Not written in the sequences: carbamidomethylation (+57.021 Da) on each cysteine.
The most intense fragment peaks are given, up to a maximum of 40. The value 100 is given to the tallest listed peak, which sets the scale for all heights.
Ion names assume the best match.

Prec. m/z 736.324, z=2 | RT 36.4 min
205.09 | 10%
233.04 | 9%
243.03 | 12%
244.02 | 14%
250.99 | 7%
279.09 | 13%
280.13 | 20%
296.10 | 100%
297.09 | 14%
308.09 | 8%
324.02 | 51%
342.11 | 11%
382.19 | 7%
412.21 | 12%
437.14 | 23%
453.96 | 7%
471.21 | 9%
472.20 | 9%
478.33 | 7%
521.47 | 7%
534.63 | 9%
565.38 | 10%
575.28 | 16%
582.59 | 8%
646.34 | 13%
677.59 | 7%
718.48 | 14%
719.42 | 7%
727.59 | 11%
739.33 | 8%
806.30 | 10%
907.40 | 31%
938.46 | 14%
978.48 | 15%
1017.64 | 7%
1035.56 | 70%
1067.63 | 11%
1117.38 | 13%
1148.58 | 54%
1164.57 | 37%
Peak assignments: 279.09 -> y3-18, 280.13 -> y3-17, 296.10 -> a2, 324.02 -> b2, 412.21 -> y4, 437.14 -> b3, 565.38 -> b5, 575.28 -> y5, 646.34 -> y6, 727.59 -> precursor-18^2, 806.30 -> y7, 907.40 -> y8, 978.48 -> y9, 1017.64 -> y10-18, 1035.56 -> y10, 1148.58 -> y11
Rank 1: CYLGATCAYDAAK[Label:13C(6)15N(2)] (0.99)
Modified residues: a heavy SILAC label on K13 | Formula: C56[13C]6H94N14[15N]2O21S2 | Calculated mass: 1470.6363 Da | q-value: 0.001 | Organism: Homo sapiens | Measured neutral mass: 1470.633 Da

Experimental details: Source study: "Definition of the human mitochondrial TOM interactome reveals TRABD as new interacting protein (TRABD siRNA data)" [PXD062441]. The specimen is from Homo sapiens. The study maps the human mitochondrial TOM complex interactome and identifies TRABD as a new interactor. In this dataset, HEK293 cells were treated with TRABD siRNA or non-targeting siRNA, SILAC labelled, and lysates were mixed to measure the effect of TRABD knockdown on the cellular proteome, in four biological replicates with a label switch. Experimental condition: strain: HEK293 Flp-In T-REx; material: whole cell lysate; medium: SILAC DMEM high glucose with 10% dialyzed FBS; time: 72 h after siRNA transfection; silac mix: TRABD siRNA versus non-targeting siRNA. Proteolysis: trypsin. Mass spectrometer Orbitrap Ascend, fragmentation HCD. Fragments were measured at unit resolution, so match them within 0.5 m/z.